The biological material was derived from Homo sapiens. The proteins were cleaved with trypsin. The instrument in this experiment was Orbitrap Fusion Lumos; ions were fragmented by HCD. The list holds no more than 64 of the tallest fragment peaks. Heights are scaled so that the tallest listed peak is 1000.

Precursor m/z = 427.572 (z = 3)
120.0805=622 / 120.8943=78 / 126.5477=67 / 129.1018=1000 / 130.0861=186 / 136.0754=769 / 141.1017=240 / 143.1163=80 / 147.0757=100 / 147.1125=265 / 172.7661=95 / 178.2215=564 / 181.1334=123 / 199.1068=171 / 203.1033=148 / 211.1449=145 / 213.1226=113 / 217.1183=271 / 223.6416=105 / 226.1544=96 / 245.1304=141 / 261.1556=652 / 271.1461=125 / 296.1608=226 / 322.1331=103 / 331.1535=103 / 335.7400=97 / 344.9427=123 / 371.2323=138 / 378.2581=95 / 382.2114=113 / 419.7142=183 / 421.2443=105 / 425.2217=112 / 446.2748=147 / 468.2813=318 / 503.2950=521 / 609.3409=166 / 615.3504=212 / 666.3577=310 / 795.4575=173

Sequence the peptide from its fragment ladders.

In neutral form, the 3+ precursor at m/z 427.572 has a mass of 1279.694 Da.

y ladder (C-terminus first), start = water + proton (19.018):
y1 147.1125: +128.0947 = K
y? 261.1556: +114.0431 = perhaps N, or G + G
y? 503.2950: +242.1394 = tentatively E + L/I, or K + N, order unknown
y? 666.3577: +163.0627 = Y
Last y -> MH+ (whole peptide): 614.34 = a gap, left open

For the b series, read from the N-terminus and start from a proton (1.007):
b? 371.2323: +370.2250 = a gap, left open
b? 468.2813: +97.0490 = P
b? 615.3504: +147.0691 = F

Partial sequence: [370.2250 Da]PFY[242.1394 Da][114.0431 Da]K.

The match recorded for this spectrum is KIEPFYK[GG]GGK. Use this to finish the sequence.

The gap of 370.2250 is KIE, calculated 370.222.
The gap of 242.1394 is K[GG], calculated 242.138.
The gap of 114.0431 is GG, calculated 114.043.
Whole peptide: calculated 1279.692 Da, measured 1279.694.

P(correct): 99%
Fragment ions:
- y1-H2O, 129.1018
- immonium Y, 136.0754
- y3, 261.1556
- immonium F, 120.0805
- y4, 503.2950
- b4, 468.2813
- y5, 666.3577
- y1, 147.1125
- b5, 615.3504
- y1-NH3, 130.0861
- int. PF, 245.1304
- b3, 371.2323